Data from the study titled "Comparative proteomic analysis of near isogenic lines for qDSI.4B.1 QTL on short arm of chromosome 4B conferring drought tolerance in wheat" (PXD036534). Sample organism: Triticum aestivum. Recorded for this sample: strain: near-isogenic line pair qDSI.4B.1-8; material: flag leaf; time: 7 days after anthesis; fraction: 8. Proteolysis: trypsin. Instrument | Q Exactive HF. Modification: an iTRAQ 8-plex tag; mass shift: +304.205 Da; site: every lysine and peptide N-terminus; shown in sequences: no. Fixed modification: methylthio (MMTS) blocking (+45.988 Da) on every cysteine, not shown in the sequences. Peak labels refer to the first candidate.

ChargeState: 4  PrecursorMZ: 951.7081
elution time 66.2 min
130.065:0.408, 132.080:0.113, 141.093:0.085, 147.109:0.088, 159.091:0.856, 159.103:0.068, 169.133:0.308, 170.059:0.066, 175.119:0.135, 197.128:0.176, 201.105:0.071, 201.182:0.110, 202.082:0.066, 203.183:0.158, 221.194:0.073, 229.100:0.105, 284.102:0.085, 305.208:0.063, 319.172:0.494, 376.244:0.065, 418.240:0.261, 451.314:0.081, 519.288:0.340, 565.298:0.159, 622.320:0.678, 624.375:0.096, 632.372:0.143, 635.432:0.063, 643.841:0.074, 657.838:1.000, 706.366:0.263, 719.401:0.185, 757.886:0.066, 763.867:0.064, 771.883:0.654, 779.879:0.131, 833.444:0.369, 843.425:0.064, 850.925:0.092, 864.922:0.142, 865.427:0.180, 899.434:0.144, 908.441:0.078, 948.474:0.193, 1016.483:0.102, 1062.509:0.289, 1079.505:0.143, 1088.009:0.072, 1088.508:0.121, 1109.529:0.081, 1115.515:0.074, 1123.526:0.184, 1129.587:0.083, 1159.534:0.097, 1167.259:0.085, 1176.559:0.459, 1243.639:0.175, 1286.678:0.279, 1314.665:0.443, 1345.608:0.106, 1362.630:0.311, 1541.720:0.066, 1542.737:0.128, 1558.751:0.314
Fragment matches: 175.119 -> y1, 319.172 -> y3, 418.240 -> y4, 519.288 -> y5, 632.372 -> y6, 719.401 -> y7, 833.444 -> y8, 948.474 -> y9, 1062.509 -> y10, 1176.559 -> y11, 1362.630 -> y12, 1558.751 -> y14, 779.879 -> y14^2+, 624.375 -> b2, 1129.587 -> b7, 565.298 -> b7^2+, 1243.639 -> b8, 622.320 -> b8^2+, 1314.665 -> b9, 657.838 -> b9^2+, 706.366 -> b10^2+, 771.883 -> b11^2+, 864.922 -> b12^2+, 908.441 -> b13^2+, 1088.009 -> b17^2+, 1123.526 -> b18^2+, 1159.534 -> y11-17, 1345.608 -> y12-17, 1541.720 -> y14-17, 899.434 -> b13-18^2+, 1079.505 -> b17-17^2+, 1286.678 -> a9, 169.133 -> internal PV-28, 197.128 -> internal PV, 201.105 -> internal PM-28, 202.082 -> internal NS, 229.100 -> internal PM, 159.091 -> immonium W, 865.427 -> b12^2+ isotope, 1088.508 -> b17^2+ isotope
What it could be:
- YRPSSSFNAPMWSTNSGAPVWNNDNSLTVGSR [0.99]
PTMs: only the fixed ones; Theoretical neutral mass: 3802.8065 Da; Precursor error: -0.8 ppm; Explained intensity: 81%; Bonds covered: 21 of 31; Neutral mass: 3802.803 Da; Residues the ladder does not order: Y1-R2, P3-F7, T14-G17, P19-V20, G30-S31